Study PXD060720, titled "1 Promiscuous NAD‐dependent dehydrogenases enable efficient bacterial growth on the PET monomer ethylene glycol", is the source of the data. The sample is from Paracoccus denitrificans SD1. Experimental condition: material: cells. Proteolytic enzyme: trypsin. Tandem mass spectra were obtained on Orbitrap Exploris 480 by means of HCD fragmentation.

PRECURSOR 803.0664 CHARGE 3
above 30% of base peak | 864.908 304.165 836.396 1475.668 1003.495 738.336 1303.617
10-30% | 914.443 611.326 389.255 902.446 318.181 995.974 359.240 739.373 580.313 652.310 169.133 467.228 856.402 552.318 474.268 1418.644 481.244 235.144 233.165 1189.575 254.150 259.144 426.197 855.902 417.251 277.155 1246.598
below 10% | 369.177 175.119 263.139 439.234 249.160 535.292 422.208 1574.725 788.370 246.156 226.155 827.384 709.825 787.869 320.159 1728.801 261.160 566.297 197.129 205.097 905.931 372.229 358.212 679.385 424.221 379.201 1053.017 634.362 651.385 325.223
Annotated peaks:
* 175.119 = y1 +R
* 246.156 = y2 +A
* 359.240 = y3 +L
* 474.268 = y4 +D
* 611.326 = y5 +H
* 902.446 = y7 +YQ
* 1003.495 = y8 +T
* 1189.575 = y9 +W
* 1246.598 = y10 +G
* 1303.617 = y11 +G
* 652.310 = y11++
* 1418.644 = y12 +D
* 709.825 = y12++
* 1475.668 = y13 +G
* 738.336 = y13++
* 1574.725 = y14 +V
* 787.869 = y14++
* 836.396 = y15++ +P
* 1728.801 = y16 +G
* 864.908 = y16++
* 914.443 = y17++ +V
* 995.974 = y18++ +Y
* 304.165 = b3 +VGF
* 417.251 = b4 +I
* 580.313 = b5 +Y
* 679.385 = b6 +V
* 827.384 = y15-H2O++
* 855.902 = y16-H2O++
* 856.402 = y16-NH3++
* 905.931 = y17-NH3++
* 389.255 = a4
* 552.318 = a5
* 651.385 = a6
* 169.133 = int. PV-CO
* 197.129 = int. PV
* 205.097 = int. GF
* 233.165 = int. FI-CO
* 235.144 = int. YV-CO
* 249.160 = int. IY-CO
* 254.150 = int. VGP
* 261.160 = int. FI
* 263.139 = int. YV
* 277.155 = int. IY
* 318.181 = int. GFI
* 320.159 = int. YVG
* 369.177 = int. PVGD
* 424.221 = int. FIY
* 426.197 = int. PVGDG
* 481.244 = int. GFIY
* 788.370 = y14++ iso1
Likeliest peptide: VGFIYVGPVGDGGWTYQHDLAR, 99%
Error: +0.7 ppm | Backbone bonds with an ion: 18 of 21 | Organism: Paracoccus denitrificans | Measured neutral mass: 2406.177 Da | Stretches of unproven order: V1-F3, Y16-Q17